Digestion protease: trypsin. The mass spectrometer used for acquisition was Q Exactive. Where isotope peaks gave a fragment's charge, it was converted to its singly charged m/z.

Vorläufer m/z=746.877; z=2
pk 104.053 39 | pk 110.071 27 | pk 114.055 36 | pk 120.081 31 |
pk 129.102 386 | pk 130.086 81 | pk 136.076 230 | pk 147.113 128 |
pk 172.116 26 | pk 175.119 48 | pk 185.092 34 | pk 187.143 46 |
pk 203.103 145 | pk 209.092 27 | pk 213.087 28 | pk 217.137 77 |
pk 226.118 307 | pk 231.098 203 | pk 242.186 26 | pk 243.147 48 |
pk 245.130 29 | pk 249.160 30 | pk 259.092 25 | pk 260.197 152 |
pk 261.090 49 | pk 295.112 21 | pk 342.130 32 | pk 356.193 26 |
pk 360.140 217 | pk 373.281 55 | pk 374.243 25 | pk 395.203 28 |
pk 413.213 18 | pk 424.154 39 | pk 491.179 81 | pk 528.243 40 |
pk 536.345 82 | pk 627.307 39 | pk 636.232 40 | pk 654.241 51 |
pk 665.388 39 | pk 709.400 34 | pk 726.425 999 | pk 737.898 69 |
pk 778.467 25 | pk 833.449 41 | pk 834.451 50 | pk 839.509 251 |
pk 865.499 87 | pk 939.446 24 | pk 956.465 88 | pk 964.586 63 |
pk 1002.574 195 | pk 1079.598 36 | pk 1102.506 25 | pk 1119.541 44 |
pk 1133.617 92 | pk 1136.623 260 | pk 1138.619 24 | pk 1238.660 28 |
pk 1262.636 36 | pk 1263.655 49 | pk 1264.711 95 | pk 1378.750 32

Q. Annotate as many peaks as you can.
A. 726.425 = y6; 839.509 = y7; 136.076 = Imm-Y; 360.140 = b3; 231.098 = b2; 1002.574 = y8; 203.103 = a2; 1133.617 = y9; 491.179 = b4; 654.241 = b5; 261.090 = int. EM; 175.119 = y1; 636.232 = b5-H2O; 424.154 = int. EMY; 104.053 = Imm-M; 709.400 = y6-NH3; 342.130 = b3-H2O; 213.087 = b2-H2O; 259.092 = int. EE; 295.112 = int. MY

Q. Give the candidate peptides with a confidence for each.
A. TEEMYIPLNNLR [firm]